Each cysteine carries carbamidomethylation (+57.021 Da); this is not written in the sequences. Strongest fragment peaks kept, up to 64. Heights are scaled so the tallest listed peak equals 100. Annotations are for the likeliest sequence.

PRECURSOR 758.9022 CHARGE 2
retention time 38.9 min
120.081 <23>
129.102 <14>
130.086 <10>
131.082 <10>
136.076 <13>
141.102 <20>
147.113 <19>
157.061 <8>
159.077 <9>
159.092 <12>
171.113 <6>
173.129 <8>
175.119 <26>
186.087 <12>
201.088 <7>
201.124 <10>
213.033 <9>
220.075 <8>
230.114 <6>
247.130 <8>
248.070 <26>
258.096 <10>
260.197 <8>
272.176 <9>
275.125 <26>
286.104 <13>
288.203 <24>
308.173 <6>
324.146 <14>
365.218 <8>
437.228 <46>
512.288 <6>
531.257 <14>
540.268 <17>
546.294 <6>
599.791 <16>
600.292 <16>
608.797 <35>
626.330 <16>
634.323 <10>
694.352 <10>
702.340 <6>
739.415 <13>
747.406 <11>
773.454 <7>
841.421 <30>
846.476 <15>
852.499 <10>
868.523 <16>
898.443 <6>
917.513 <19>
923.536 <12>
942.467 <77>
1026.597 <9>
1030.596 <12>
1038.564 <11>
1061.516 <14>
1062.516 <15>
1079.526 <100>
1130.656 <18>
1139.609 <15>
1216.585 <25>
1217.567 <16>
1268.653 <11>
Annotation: 147.113 is y1, 260.197 is y2, 634.323 is y5, 747.406 is y6, 846.476 is y7, 917.513 is y8, 1030.596 is y9, 159.077 is b2, 230.114 is b3, 129.102 is y1-H2O, 130.086 is y1-NH3, 131.082 is a2
Likeliest peptide: SAAEQLAVIMQDIK, fairly high
Mods: none
Formula: C65H113N17O22S
Intensity explained: 14%
Organism: Homo sapiens
Observed mass: 1515.790 Da

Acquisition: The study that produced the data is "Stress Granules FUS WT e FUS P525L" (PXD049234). Sample source (organism): Homo sapiens. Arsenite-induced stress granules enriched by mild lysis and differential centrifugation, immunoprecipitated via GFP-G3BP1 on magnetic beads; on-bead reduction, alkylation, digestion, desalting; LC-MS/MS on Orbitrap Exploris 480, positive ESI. Recorded for this sample: material: stress granule immunoprecipitate; genotype: FUS wild type; treatment: anti-GFP pull-down (GFP-G3BP1); stress: sodium arsenite 0.5 mM. Digested with trypsin. MS2 spectra: HCD, acquired on Orbitrap Exploris 480.